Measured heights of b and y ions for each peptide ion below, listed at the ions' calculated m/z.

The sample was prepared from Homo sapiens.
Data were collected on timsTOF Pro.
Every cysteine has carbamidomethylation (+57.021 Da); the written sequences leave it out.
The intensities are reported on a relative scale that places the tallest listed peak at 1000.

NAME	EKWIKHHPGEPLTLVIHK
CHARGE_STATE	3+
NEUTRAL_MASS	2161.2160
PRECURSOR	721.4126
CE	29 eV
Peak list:
Peak: 528.79 / 773 (b8++)
Peak: 553.83 / 1000 (y10++)
Peak: 557.30 / 633 (b9++)
Peak: 557.31 / 758 (b4)
Peak: 670.89 / 586 (y12++)
Peak: 710.46 / 469 (y6)
Peak: 739.42 / 711 (y13++)
Peak: 803.46 / 445 (y14++)
Peak: 959.52 / 508 (b7)
Peak: 1049.64 / 516 (y9)
Peak: 1056.57 / 977 (b8)
Peak: 1106.66 / 617 (y10)
Peak: 1113.60 / 766 (b9)

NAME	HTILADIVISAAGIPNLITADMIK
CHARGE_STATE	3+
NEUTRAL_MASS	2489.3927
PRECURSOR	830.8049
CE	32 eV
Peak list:
Peak: 239.11 / 227 (b2)
Peak: 382.72 / 360 (b7++)
Peak: 432.25 / 480 (b8++)
Peak: 465.28 / 159 (b4)
Peak: 488.79 / 250 (b9++)
Peak: 506.26 / 308 (y4)
Peak: 532.31 / 468 (b10++)
Peak: 536.32 / 373 (b5)
Peak: 558.31 / 1000 (y10++)
Peak: 567.83 / 458 (b11++)
Peak: 577.30 / 218 (y5)
Peak: 603.35 / 490 (b12++)
Peak: 614.85 / 247 (y11++)
Peak: 631.86 / 584 (b13++)
Peak: 651.35 / 464 (b6)
Peak: 678.35 / 428 (y6)
Peak: 678.88 / 214 (y13++)
Peak: 688.40 / 341 (b14++)
Peak: 736.93 / 383 (b15++)
Peak: 757.92 / 299 (y15++)
Peak: 764.43 / 442 (b7)
Peak: 791.43 / 192 (y7)
Peak: 850.49 / 257 (b17++)
Peak: 863.50 / 532 (b8)
Peak: 904.52 / 143 (y8)
Peak: 976.58 / 133 (b9)
Peak: 1018.56 / 263 (y9)
Peak: 1063.61 / 81 (b10)
Peak: 1115.61 / 448 (y10)
Peak: 1134.65 / 149 (b11)
Peak: 1205.69 / 214 (b12)
Peak: 1228.70 / 175 (y11)
Peak: 1262.71 / 140 (b13)
Peak: 1285.72 / 409 (y12)
Peak: 1356.76 / 36 (y13)
Peak: 1375.79 / 84 (b14)
Peak: 1427.79 / 175 (y14)

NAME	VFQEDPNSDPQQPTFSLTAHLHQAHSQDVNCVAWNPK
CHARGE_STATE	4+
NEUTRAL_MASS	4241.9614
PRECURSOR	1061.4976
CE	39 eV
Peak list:
Peak: 375.20 / 660 (b3)
Peak: 504.25 / 340 (b4)
Peak: 615.32 / 913 (y5)
Peak: 619.27 / 952 (b5)
Peak: 830.37 / 476 (b7)
Peak: 917.40 / 553 (b8)
Peak: 988.47 / 107 (y8)
Peak: 1087.54 / 1000 (y9)

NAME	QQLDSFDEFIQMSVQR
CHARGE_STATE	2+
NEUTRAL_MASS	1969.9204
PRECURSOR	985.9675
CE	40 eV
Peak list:
Peak: 257.12 / 776 (b2)
Peak: 402.25 / 1000 (y3)
Peak: 489.28 / 649 (y4)
Peak: 620.32 / 649 (y5)
Peak: 748.38 / 883 (y6)
Peak: 861.46 / 968 (y7)
Peak: 963.41 / 213 (b8)
Peak: 1110.47 / 234 (b9)
Peak: 1351.62 / 915 (b11)
Peak: 1399.67 / 745 (y11)
Peak: 1486.70 / 223 (y12)

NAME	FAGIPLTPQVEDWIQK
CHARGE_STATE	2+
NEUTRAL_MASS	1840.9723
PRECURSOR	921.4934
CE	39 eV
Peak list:
Peak: 275.17 / 714 (y2)
Peak: 276.13 / 786 (b3)
Peak: 389.22 / 602 (b4)
Peak: 574.33 / 1000 (y4)
Peak: 599.36 / 571 (b6)
Peak: 700.40 / 775 (b7)
Peak: 818.40 / 408 (y6)
Peak: 1024.58 / 459 (b10)
Peak: 1142.58 / 531 (y9)
Peak: 1153.63 / 398 (b11)
Peak: 1243.63 / 806 (y10)
Peak: 1453.77 / 428 (y12)
Peak: 1454.73 / 102 (b13)

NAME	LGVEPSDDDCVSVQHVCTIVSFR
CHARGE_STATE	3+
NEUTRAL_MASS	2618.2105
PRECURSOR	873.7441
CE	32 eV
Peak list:
Peak: 270.18 / 577 (b3)
Peak: 399.22 / 639 (b4)
Peak: 559.79 / 531 (y9++)
Peak: 583.31 / 446 (b6)
Peak: 623.82 / 669 (y10++)
Peak: 698.34 / 362 (b7)
Peak: 716.87 / 185 (y12++)
Peak: 766.41 / 746 (y13++)
Peak: 819.86 / 531 (b15++)
Peak: 846.42 / 762 (y14++)
Peak: 869.39 / 408 (b16++)
Peak: 882.45 / 1000 (y7)
Peak: 928.39 / 639 (b9)
Peak: 961.45 / 492 (y16++)
Peak: 981.52 / 254 (y8)
Peak: 1062.48 / 446 (y18++)
Peak: 1111.00 / 500 (y19++)
Peak: 1118.58 / 454 (y9)
Peak: 1175.53 / 738 (y20++)
Peak: 1432.74 / 285 (y12)

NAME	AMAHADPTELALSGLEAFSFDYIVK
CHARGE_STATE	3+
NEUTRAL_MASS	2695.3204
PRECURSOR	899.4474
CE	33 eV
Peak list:
Peak: 597.24 / 851 (b6)
Peak: 666.35 / 455 (y11++)
Peak: 683.33 / 570 (b14++)
Peak: 739.87 / 1000 (b15++)
Peak: 784.42 / 347 (y6)
Peak: 795.35 / 694 (b8)
Peak: 804.39 / 388 (b16++)
Peak: 871.46 / 488 (y7)
Peak: 886.98 / 438 (y16++)
Peak: 913.44 / 496 (b18++)
Peak: 956.96 / 364 (b19++)
Peak: 1018.52 / 174 (y8)
Peak: 1037.47 / 248 (b10)
Peak: 1089.56 / 380 (y9)
Peak: 1221.59 / 512 (b12)

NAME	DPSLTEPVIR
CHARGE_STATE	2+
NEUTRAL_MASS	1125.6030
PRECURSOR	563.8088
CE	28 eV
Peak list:
Peak: 300.12 / 216 (b3)
Peak: 387.27 / 357 (y3)
Peak: 413.20 / 216 (b4)
Peak: 484.32 / 413 (y4)
Peak: 514.25 / 353 (b5)
Peak: 613.37 / 342 (y5)
Peak: 643.29 / 431 (b6)
Peak: 714.41 / 1000 (y6)
Peak: 827.50 / 204 (y7)
Peak: 914.53 / 242 (y8)

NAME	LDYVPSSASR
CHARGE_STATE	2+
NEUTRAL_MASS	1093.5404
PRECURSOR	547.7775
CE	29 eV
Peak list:
Peak: 229.12 / 208 (b2)
Peak: 392.18 / 181 (b3)
Peak: 588.30 / 208 (b5)
Peak: 703.37 / 873 (y7)
Peak: 833.40 / 211 (b8)
Peak: 866.44 / 1000 (y8)
Peak: 920.44 / 119 (b9)

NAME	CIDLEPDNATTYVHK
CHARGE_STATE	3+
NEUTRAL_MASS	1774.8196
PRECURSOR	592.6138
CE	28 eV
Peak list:
Peak: 274.12 / 238 (b2)
Peak: 284.17 / 263 (y2)
Peak: 324.18 / 424 (y5++)
Peak: 374.70 / 566 (y6++)
Peak: 383.24 / 427 (y3)
Peak: 389.15 / 1000 (b3)
Peak: 410.22 / 733 (y7++)
Peak: 467.24 / 452 (y8++)
Peak: 502.23 / 299 (b4)
Peak: 546.30 / 345 (y4)
Peak: 573.28 / 530 (y10++)
Peak: 631.28 / 566 (b5)
Peak: 637.80 / 737 (y11++)
Peak: 647.35 / 488 (y5)
Peak: 694.35 / 502 (y12++)
Peak: 748.40 / 566 (y6)
Peak: 751.86 / 352 (y13++)
Peak: 808.40 / 359 (y14++)
Peak: 815.36 / 206 (b14++)
Peak: 819.44 / 488 (y7)
Peak: 843.36 / 288 (b7)
Peak: 933.48 / 117 (y8)
Peak: 957.40 / 246 (b8)
Peak: 1028.44 / 260 (b9)
Peak: 1048.51 / 221 (y9)
Peak: 1129.48 / 185 (b10)
Peak: 1145.56 / 214 (y10)